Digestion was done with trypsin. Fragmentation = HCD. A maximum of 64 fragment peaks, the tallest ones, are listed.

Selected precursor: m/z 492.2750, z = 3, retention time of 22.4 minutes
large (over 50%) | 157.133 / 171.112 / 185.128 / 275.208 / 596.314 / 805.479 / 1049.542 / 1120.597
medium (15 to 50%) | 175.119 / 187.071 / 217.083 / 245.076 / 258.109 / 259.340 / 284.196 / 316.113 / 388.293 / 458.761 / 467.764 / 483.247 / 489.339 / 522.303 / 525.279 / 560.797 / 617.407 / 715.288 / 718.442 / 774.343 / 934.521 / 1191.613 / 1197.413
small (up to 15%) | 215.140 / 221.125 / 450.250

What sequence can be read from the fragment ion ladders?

The neutral mass of the precursor (m/z 492.2750, 3+) is 1473.803 Da.

Stepping through the y ions from the C-terminus, beginning from water plus a proton (19.018):
y2 275.208: +256.190 = a gap consistent with K + K
y3 388.293: +113.085 = L/I
y4 489.339: +101.046 = T
y5 617.407: +128.068 = Q
y6 718.442: +101.035 = T
y7 805.479: +87.037 = S
y8 934.521: +129.042 = E
y9 1049.542: +115.021 = D
y10 1120.597: +71.055 = A
Intact peptide (MH+) less the final y ion: 354.21 = residues not identified by this step

Series: b; read from: N-terminus; start: a proton (1.007):
b2 171.112: +170.105 = a gap consistent with A + V, or G + L/I
b3 284.196: +113.084 = L/I

b 284.196 plus y 1120.597 differs from the neutral mass plus two protons by 71.02 = A

Combined: (170.105 Da)LAADESTQTL(256.190 Da). These steps give only the mass of each gap. L = Leu or Ile.

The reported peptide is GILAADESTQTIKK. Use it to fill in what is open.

The gap of 170.105 is GI, calculated 170.106.
The gap of 256.190 is KK, calculated 256.190.
Peptide mass: 1473.804 Da (calculated).

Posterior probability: 99%
Ions assigned: y2 at 275.21, y3 at 388.29, y4 at 489.34, y5 at 617.41, y6 at 718.44, y7 at 805.48, y8 at 934.52, y8(2+) at 467.76, y9 at 1049.54, y9(2+) at 525.28, y10 at 1120.60, y10(2+) at 560.80, y11 at 1191.61, y11(2+) at 596.31, b2 at 171.11, b3 at 284.20, y8-18(2+) at 458.76, internal-LA-28 at 157.13, internal-LA at 185.13, internal-AD at 187.07, internal-TI at 215.14, internal-ES at 217.08, internal-DE at 245.08, internal-AAD at 258.11, internal-ADE at 316.11